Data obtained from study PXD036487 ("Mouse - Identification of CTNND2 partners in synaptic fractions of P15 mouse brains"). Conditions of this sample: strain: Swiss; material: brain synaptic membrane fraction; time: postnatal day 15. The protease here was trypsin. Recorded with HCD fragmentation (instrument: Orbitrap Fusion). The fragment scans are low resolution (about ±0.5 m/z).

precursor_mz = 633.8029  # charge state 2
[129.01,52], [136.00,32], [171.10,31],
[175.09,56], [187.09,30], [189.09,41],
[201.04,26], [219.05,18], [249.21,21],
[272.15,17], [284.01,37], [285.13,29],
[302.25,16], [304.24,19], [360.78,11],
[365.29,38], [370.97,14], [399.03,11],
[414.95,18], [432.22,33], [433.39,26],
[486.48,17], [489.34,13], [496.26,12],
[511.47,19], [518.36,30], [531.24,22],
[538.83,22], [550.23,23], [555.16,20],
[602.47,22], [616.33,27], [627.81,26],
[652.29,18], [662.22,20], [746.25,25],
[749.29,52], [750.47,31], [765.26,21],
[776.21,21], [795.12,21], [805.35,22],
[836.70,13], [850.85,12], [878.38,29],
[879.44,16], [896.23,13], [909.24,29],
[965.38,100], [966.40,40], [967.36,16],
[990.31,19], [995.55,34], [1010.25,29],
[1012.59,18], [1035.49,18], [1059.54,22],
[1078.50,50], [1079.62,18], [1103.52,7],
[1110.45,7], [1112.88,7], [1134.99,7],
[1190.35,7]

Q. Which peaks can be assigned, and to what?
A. y8 (965.38), y1 (175.09), y6 (749.29), y9 (1078.50), b2 (189.09), y8 isotope (966.40), b2-H2O (171.10), y6 isotope (750.47), b5 (518.36), y7 (878.38), y4 (531.24), y5 (662.22), y9 isotope (1079.62), y2-H2O (272.15), y7 isotope (879.44), b3 (302.25)

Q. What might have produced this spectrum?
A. STLSESMQLDR - near certain, 99%

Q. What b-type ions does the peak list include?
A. b2, b3 and b5.

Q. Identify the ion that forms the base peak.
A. That's y8 at m/z 965.38, in other words the last 8 residues (SESMQLDR), charge 1+.